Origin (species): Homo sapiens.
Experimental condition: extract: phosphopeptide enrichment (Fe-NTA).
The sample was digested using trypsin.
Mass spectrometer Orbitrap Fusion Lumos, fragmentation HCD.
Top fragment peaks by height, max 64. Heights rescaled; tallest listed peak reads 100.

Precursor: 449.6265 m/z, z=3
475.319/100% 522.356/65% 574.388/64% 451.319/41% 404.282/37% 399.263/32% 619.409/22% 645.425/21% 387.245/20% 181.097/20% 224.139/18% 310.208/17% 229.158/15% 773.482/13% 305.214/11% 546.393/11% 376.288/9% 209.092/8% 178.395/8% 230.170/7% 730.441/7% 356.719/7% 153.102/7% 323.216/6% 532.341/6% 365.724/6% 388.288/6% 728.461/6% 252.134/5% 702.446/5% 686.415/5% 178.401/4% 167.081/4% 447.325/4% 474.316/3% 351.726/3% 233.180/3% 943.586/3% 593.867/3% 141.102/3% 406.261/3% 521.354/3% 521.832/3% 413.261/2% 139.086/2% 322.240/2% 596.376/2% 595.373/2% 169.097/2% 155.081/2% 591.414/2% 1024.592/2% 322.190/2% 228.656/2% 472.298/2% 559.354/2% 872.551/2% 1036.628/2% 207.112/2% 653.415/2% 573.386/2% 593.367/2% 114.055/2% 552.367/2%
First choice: (+304.21)-VAVAT(-18.01)PAK(+304.21)
Certainty: probable
Mods: a TMTpro tag on the N-terminus, dehydration on T5 and a TMTpro tag on K8; Theoretical neutral mass: 1345.8579 Da; Mass error: -0.1 ppm; Cleavages seen: 7 of 7; Protein match: Nucleolin (NCL, P19338); Taxon: Homo sapiens; Neutral mass: 1345.858 Da; Order not fixed by the main ion series: none
Peak annotations:
int PA-CO 141.102
int T(-18.01)P-CO 153.102
int AT(-18.01) 155.081
int PA 169.097
int T(-18.01)P 181.097
int AT(-18.01)P 252.134
whole tag 305.214
y(3)++ 310.208
y(4)++ 351.726
a(1) 376.288
y(5)++ 387.245
b(1) 404.282
a(2) 447.325
y(1) 451.319
y(7)++ 472.298
b(2) 475.319
y(2) 522.356
a(3) 546.393
b(3) 574.388
y(3) 619.409
b(4) 645.425
y(4) 702.446
b(5) 728.461
y(5) 773.482
y(6) 872.551
y(7) 943.586